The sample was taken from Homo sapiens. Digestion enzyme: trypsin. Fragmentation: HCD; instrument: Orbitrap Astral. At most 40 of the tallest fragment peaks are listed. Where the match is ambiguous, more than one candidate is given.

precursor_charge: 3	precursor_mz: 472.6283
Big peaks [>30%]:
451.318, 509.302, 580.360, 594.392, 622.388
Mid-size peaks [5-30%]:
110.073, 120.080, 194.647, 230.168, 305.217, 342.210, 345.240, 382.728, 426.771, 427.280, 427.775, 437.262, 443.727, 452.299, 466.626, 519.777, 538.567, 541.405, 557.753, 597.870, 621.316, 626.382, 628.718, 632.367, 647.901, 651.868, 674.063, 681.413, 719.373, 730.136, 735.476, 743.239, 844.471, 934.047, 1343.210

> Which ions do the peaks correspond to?
immonium F at 120.080, y(1) at 451.318, precursor-H2O 3+ at 466.626, b(2) at 509.302, y(2) at 580.360, a(3) at 594.392, b(3) at 622.388, y(3) at 681.413, b(4) at 735.476

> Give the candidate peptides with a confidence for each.
- [+304.2071]-FGILTEK[+304.2071] | 95%